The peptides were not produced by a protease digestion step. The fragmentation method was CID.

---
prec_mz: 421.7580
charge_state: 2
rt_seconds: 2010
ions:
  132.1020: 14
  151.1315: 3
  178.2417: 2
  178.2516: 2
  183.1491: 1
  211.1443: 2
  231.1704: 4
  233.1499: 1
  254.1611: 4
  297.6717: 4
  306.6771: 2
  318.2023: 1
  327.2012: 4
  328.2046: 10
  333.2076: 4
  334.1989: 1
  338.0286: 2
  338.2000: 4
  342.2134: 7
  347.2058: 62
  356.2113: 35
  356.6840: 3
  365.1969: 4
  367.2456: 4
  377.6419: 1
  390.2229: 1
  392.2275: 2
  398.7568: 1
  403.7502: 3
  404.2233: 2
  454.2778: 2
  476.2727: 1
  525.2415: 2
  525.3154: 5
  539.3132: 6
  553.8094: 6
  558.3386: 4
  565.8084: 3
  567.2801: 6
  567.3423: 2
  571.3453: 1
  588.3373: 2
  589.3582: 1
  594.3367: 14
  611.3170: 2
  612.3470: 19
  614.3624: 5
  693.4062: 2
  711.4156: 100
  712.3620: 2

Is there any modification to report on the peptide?
No, nothing to report.

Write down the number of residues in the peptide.
Peptide length = 8 residues.

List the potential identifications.
RPISASVL (99%)

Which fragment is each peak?
132.1020,y1
183.1491,internal PI-CO
211.1443,internal PI
231.1704,y2
254.1611,b2
297.6717,b6-H2O++
306.6771,b6++
318.2023,y3
347.2058,b7-H2O++
356.2113,b7++
367.2456,b3
454.2778,b4
476.2727,y5
525.3154,b5
571.3453,y6-H2O
589.3582,y6
594.3367,b6-H2O
612.3470,b6
693.4062,b7-H2O
711.4156,b7